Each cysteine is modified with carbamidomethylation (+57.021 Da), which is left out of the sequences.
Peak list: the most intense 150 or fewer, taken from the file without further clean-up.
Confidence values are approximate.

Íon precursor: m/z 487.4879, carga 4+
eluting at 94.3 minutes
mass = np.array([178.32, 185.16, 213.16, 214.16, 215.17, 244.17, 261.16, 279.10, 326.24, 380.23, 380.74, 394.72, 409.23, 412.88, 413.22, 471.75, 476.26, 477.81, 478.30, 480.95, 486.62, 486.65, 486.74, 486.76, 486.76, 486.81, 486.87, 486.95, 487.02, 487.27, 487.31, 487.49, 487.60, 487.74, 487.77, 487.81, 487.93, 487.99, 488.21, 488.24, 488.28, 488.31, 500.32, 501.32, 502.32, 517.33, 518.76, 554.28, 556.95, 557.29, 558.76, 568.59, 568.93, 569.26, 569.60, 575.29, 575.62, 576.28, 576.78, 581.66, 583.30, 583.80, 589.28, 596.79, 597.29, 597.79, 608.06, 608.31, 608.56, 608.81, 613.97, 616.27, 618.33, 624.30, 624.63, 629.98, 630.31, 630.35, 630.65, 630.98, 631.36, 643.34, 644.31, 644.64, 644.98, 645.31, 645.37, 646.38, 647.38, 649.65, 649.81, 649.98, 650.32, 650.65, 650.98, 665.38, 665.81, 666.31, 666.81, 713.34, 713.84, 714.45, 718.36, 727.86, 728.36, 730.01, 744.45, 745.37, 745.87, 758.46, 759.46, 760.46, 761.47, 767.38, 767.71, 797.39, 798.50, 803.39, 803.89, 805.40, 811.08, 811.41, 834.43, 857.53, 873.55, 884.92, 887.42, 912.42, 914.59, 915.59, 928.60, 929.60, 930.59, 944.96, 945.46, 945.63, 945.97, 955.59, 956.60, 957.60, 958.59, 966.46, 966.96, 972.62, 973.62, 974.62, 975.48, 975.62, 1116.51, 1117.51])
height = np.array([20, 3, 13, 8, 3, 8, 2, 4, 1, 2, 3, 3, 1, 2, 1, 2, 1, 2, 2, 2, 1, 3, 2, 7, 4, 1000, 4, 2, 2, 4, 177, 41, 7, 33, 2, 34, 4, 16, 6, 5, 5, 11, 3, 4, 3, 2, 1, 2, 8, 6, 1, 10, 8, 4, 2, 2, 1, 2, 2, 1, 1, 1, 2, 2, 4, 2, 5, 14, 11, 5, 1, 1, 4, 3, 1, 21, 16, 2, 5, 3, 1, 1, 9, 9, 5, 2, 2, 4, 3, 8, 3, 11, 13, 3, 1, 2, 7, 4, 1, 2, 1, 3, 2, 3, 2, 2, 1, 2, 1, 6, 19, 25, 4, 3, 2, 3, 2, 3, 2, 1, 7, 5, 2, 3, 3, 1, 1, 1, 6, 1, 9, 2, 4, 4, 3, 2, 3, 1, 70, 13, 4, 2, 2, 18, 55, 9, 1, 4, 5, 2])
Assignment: YDPTRFDFGDVKFDPK
Confidence: confident, 99%
Modifications: none
Molecular formula: C91H127N21O27
Calculated mass: 1945.9210 Da
Share of listed intensity explained: 10%
Bond coverage: 9 of 15
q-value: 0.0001
Measured neutral mass: 1945.922 Da
Fragment assignments: y2 244.17; b2 279.10; precursor(4+) 487.49; precursor(4+)+i 487.74; z9(2+) 518.76; y14(3+) 556.95; y14(3+)+i 557.29; c9(2+) 558.76; b14(3+) 568.59; b14(3+)+i 568.93; b14(3+)+2i 569.26; b14(3+)+3i 569.60; z10(2+) 576.28; z10(2+)+i 576.78; c10(2+) 616.27; z5 618.33; precursor(3+) 649.65; precursor(3+)+i 649.98; precursor(3+)+2i 650.32; precursor(3+)+3i 650.65; c11(2+) 665.81; c11(2+)+i 666.31; c11(2+)+2i 666.81; z12(2+) 727.86; z12(2+)+i 728.36; c6 797.39; c13(2+) 803.39; c13(2+)+i 803.89; c7 912.42; c9 1116.51; c9+i 1117.51

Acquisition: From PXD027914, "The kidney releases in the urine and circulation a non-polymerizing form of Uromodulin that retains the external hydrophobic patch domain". The sample: organism: Homo sapiens; method: Orbitrap Fusion Lumos, trypsin digest, EThcD. Protease for the digest: trypsin. Fragmented using EThcD.